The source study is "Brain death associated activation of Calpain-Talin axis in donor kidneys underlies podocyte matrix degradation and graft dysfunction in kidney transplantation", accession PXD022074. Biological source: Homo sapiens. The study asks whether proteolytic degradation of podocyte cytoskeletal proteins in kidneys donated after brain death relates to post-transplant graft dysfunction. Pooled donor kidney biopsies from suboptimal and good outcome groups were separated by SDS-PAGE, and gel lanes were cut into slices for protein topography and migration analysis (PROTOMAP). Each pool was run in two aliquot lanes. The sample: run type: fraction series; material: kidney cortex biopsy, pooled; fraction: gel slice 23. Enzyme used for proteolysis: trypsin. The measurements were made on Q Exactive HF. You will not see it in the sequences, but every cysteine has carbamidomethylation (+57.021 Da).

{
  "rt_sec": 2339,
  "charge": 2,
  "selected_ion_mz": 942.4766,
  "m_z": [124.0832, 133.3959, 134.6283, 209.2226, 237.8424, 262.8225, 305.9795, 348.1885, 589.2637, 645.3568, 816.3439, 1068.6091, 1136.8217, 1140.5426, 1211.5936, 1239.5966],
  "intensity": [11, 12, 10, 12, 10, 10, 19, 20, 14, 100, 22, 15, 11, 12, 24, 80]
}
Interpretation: (+42.01)-GASGTREDPNLVPSISNK
Reliability: 30%
Matched peaks: y3+ = 348.1885 | y6+ = 645.3568 | b8+ = 816.3439 | y10+ = 1068.6091 | b11+ = 1140.5426 | b12+ = 1239.5966